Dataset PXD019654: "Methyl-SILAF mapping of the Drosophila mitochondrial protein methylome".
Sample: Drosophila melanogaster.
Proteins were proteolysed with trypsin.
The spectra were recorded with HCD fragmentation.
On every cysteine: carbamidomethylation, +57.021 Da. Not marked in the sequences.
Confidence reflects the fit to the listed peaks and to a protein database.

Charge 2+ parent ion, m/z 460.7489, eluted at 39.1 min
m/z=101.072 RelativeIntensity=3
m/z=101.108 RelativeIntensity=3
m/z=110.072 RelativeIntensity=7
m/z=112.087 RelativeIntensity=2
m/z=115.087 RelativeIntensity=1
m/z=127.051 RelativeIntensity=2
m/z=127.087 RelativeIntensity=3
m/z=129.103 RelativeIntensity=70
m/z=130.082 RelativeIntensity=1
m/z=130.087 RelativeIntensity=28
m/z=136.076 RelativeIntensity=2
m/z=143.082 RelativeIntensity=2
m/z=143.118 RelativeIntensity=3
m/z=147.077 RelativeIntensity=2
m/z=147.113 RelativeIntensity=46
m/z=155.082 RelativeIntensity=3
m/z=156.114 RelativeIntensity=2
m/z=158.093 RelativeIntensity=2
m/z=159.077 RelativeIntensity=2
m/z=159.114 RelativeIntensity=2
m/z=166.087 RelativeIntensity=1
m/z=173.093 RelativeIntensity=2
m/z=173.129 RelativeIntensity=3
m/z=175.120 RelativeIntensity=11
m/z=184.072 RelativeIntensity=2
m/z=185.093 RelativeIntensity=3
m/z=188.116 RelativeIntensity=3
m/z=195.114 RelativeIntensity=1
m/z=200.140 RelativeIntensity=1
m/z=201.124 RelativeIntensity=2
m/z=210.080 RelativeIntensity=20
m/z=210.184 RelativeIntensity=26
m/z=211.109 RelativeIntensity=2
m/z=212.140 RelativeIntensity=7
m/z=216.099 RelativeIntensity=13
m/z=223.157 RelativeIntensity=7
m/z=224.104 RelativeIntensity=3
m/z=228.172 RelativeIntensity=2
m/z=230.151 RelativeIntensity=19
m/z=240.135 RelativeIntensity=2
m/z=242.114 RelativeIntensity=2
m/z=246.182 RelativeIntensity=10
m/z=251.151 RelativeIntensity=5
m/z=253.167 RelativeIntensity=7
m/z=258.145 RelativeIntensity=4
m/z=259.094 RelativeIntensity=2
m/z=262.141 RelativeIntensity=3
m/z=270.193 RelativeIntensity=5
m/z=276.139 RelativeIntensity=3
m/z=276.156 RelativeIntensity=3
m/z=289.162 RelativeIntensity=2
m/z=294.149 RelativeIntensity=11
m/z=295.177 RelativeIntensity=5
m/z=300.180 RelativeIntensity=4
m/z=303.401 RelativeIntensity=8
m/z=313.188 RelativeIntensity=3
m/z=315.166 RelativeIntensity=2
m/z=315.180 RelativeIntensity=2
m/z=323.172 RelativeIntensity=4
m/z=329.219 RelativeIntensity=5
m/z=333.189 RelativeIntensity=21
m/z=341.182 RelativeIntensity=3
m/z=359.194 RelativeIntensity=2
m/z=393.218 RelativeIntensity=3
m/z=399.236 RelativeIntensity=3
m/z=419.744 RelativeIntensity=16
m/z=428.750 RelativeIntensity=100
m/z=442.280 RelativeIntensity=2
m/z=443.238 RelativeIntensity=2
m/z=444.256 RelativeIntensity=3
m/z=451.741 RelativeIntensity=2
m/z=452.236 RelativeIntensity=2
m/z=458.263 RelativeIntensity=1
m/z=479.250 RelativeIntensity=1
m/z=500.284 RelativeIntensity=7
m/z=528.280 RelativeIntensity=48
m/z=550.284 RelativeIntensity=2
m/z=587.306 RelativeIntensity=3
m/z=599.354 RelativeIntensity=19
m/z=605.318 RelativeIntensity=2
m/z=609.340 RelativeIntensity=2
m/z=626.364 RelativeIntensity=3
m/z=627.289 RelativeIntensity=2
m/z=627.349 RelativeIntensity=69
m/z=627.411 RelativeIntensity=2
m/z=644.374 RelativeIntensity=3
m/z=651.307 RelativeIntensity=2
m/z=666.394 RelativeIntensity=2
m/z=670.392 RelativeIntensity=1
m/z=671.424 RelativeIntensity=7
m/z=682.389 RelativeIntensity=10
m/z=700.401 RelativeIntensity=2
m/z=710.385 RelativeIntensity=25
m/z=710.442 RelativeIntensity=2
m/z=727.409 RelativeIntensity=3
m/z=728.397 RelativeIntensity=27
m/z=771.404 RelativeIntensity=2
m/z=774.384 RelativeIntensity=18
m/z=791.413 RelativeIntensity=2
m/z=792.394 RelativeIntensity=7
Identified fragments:
m/z 147.113: y1+ +K
m/z 294.149: y2+ +M[+15.9949]
m/z 393.218: y3+ +V
m/z 651.307: y5+ +EE
m/z 270.193: b2+ +LR
m/z 399.236: b3+ +E
m/z 528.280: b4+ +E
m/z 627.349: b5+ +V
m/z 774.384: b6+ +M[+15.9949]
m/z 129.103: y1-H2O+
m/z 130.087: y1-NH3+
m/z 230.151: y2-CH4SO+
m/z 276.139: y2-H2O+
m/z 329.219: y3-CH4SO+
m/z 458.263: y4-CH4SO+
m/z 587.306: y5-CH4SO+
m/z 253.167: b2-NH3+
m/z 609.340: b5-H2O+
m/z 710.385: b6-CH4SO+
m/z 500.284: a4+
m/z 599.354: a5+
m/z 428.750: parent-CH4SO++
m/z 451.741: parent-H2O++
m/z 452.236: parent-NH3++
m/z 101.108: K immonium
m/z 112.087: R-NH3 immonium
Candidates, best first: {"LREEVM[+15.9949]K": "95%"}
Mods: oxidation on M6
Formula: C38H69N11O13S
Calculated monoisotopic mass: 919.4797 Da
Precursor error: +3.8 ppm
Share of listed intensity explained: 60%
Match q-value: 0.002
Precursor neutral mass: 919.483 Da
Residues the ladder does not order: L1-R2